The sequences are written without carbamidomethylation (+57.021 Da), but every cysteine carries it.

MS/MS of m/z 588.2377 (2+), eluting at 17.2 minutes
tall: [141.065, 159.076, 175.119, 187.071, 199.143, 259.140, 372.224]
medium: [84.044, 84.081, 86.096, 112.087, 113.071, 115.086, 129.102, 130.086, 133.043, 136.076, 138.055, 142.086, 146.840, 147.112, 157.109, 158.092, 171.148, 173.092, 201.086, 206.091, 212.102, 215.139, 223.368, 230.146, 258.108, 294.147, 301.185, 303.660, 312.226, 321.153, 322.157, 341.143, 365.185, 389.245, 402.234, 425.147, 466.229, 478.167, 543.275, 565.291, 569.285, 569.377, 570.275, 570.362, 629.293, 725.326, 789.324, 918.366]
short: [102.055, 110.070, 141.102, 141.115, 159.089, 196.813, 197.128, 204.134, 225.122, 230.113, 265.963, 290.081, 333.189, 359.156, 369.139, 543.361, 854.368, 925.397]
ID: ADAECYTAM(ox)K
Confidence: 99%
Other contenders: n/a
Molecular formula: C47H74N12O19S2 | Calculated monoisotopic mass: 1174.4635 Da | Error: -2.2 ppm | Backbone bonds with an ion: 8 of 9 | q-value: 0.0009 | Source protein: Erlin-2 (ERLIN2, O94905) | Species: Homo sapiens | Residues whose order the peaks leave open: A1-D2
Peak assignments: 84.044 is Imm-E-H2O, 84.081 is Imm-K-NH3, 102.055 is Imm-E, 129.102 is y(1)-H2O, 130.086 is y(1)-NH3, 133.043 is Imm-C(cam), 136.076 is Imm-Y, 147.112 is y(1), 159.076 is a(2), 187.071 is b(2), 230.113 is a(3), 258.108 is b(3), 294.147 is y(2), 301.185 is y(3)-CH4SO, 365.185 is y(3), 369.139 is b(4)-H2O, 402.234 is y(4)-CH4SO, 425.147 is internal-CYT, 466.229 is y(4), 629.293 is y(5), 725.326 is y(6)-CH4SO, 789.324 is y(6), 854.368 is y(7)-CH4SO, 918.366 is y(7)

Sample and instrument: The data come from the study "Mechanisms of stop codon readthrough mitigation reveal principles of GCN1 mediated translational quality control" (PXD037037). The study covers Caenorhabditis elegans and Homo sapiens. Proteins were digested with trypsin. The instrument in this experiment was Q Exactive HF; ions were fragmented by HCD.